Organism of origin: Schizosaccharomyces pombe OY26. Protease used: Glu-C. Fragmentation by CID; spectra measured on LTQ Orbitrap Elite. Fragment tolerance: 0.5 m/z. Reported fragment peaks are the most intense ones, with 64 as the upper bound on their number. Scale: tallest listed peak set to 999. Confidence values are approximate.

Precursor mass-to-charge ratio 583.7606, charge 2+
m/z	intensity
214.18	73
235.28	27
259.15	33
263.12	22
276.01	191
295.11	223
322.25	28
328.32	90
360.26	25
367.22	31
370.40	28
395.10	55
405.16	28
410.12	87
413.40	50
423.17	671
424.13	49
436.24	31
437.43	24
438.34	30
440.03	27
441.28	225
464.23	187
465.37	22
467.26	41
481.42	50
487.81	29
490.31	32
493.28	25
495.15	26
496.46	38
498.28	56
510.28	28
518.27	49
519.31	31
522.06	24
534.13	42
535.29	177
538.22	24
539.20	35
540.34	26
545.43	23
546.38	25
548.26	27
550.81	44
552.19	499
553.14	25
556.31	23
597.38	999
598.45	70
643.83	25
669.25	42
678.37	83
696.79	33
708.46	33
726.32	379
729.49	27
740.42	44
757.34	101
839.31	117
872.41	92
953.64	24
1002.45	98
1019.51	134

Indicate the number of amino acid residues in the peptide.
Length: 10 residues.

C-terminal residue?
Glutamate, i.e. E.

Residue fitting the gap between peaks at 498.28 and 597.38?
The peaks are 99.10 apart, matching valine (V) with residue mass 99.07.

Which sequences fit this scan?
NVNIGVC(cam)DFE
Reliability: near certain

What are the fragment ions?
mz,ion
295.11,y2
410.12,y3
669.25,y5
726.32,y6
839.31,y7
214.18,b2
328.32,b3
441.28,b4
498.28,b5
597.38,b6
757.34,b7
872.41,b8
1019.51,b9
552.19,y4-H2O
423.17,b4-H2O
740.42,b7-NH3
1002.45,b9-NH3
424.13,b4-H2O M+1
598.45,b6 M+1

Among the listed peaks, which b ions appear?
b2, b3, b4, b5, b6, b7, b8 and b9.